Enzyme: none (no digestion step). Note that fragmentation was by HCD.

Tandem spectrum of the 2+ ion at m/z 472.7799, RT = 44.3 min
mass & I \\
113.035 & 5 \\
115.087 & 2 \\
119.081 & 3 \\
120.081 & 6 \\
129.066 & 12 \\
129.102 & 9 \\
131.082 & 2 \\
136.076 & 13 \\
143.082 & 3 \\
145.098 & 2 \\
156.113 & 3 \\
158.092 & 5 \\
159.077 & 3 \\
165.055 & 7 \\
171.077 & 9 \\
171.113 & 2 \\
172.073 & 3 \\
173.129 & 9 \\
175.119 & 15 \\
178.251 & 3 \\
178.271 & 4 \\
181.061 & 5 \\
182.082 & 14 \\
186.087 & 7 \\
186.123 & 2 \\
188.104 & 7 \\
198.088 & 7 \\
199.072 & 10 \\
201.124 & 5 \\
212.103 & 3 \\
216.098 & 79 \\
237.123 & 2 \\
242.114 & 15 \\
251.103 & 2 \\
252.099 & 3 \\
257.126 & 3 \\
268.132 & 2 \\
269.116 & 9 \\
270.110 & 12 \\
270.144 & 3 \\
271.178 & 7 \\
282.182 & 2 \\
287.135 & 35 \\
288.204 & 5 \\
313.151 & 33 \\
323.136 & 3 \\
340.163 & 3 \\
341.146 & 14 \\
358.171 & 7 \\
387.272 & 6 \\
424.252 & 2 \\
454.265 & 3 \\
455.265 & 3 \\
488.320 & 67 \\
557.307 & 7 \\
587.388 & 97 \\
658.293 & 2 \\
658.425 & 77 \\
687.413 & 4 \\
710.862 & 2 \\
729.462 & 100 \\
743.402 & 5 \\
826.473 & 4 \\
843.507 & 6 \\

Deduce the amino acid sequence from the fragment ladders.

The precursor has m/z 472.7799 and charge 2+, which gives a neutral mass of 943.545 Da.

y series, reading in from the C-terminus, initial value water plus a proton (19.018):
y1 175.119: +156.101 = R
y2 288.204: +113.085 = L/I
y3 387.272: +99.068 = V
y4 488.320: +101.048 = T
y5 587.388: +99.068 = V
y6 658.425: +71.037 = A
y7 729.462: +71.037 = A
y8 843.507: +114.045 = N
Last y ion to whole peptide (MH+): 101.05 = T

b ions read from the N-terminal end; the starting point is a proton (1.007):
b2 216.098: +215.091 = a gap consistent with N + T, or Q + S
b3 287.135: +71.037 = A
b4 358.171: +71.036 = A

The peptide TNAAVTVLR is the match, with a theoretical mass of 943.545 Da. Note that the steps do not separate L from I.

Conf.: 99%
Explained peaks:
mz,ion
115.087,internal AA-CO
143.082,internal AA
158.092,y1-NH3
171.113,internal AV
173.129,internal VT-CO
175.119,y1
186.087,internal NA
188.104,a2
198.088,b2-H2O
199.072,b2-NH3
201.124,internal VT
216.098,b2
257.126,internal NAA
270.110,b3-NH3
271.178,y2-NH3
287.135,b3
288.204,y2
340.163,b4-H2O
341.146,b4-NH3
358.171,b4
387.272,y3
488.320,y4
587.388,y5
658.425,y6
729.462,y7
826.473,y8-NH3
843.507,y8